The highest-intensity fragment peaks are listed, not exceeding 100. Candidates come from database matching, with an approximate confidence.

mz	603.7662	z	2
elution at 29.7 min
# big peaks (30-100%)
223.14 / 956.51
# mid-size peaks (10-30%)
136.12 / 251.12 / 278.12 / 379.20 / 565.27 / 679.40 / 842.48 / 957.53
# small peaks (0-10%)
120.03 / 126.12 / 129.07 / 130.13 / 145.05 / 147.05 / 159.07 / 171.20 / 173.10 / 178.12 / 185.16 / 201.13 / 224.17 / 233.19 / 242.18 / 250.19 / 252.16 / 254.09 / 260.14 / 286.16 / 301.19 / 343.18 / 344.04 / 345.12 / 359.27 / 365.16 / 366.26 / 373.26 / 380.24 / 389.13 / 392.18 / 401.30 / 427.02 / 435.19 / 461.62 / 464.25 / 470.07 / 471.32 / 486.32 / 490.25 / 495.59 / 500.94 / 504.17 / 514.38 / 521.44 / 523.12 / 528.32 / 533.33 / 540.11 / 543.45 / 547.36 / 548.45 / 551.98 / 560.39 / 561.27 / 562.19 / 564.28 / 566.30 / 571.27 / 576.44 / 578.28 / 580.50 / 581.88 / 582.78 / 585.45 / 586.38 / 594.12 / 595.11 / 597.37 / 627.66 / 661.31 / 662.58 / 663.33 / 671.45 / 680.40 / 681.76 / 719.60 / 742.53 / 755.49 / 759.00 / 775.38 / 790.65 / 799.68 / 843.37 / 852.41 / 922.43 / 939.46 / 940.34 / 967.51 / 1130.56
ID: SYNYNWTMK
Probability: 99%
Elemental formula: C55H75N13O16S; Calculated mass: 1205.5175 Da; Precursor mass error: +0.3 ppm; Intensity explained: 61%; Cleavages seen: 7 of 8; Source protein: SpoIID/LytB domain protein (Ccel_0527, B8I6L7); Position in protein: 368-376; Precursor neutral mass: 1205.518 Da; Residues the ladder does not order: S1-Y2
Marked peaks:
ion	m/z
y1-H2O	129.07
imm. Y	136.12
y1	147.05
imm. W	159.07
a2	223.14
b2-H2O	233.19
b2	251.12
y2-H2O	260.14
y2	278.12
b3	365.16
y3	379.20
y3 13C	380.24
y4-H2O	547.36
y4	565.27
y4 13C	566.30
y5-H2O	661.31
y5	679.40
y5 13C	680.40
y6	842.48
y6 13C	843.37
y7-NH3	939.46
y7-NH3 13C	940.34
y7	956.51
y7 13C	957.53

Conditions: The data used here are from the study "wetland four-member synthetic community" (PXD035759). Sample details: organism: Ruminiclostridium cellulolyticum + Desulfovibrio vulgaris + Methanospirillum hungatei + Methanosaeta concilii; strain: H10 + Hildenborough + JF-1 + GP6; material: cells (quad-culture cell pellet); medium: modified VM medium with 10 g/L cellulose. The proteins had been digested by trypsin. For these measurements the instrument was LTQ Orbitrap Elite and fragmentation was done by HCD. Fragment m/z values are accurate only to about 0.5.